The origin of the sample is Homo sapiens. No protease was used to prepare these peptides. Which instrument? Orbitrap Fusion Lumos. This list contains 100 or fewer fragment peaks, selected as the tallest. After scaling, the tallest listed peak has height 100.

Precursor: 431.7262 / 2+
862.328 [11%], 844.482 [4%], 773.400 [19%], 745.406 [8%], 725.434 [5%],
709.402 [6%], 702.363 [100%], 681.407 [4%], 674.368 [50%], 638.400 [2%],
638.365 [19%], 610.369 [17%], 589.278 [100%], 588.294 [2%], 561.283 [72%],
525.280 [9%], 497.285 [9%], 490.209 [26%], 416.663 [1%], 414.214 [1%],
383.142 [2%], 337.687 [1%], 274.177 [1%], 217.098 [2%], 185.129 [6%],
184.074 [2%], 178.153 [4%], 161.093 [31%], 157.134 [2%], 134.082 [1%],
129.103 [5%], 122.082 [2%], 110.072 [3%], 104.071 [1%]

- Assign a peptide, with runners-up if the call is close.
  {"REM(ox)GVIAA": "99%"}

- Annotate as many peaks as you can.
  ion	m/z
IA-CO internal	157.134
y2	161.093
IA internal	185.129
y3	274.177
b4	490.209
b5-CH4SO	525.280
a5	561.283
b5	589.278
b6-CH4SO	638.365
a6	674.368
b6	702.363
b7-CH4SO	709.402
a7	745.406
b7	773.400

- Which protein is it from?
  Cold shock domain-containing protein E1 (CSDE1, O75534), residues 348 to 355.

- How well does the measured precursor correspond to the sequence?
  We calculate m/z 431.7262, so the error is 0.0 ppm.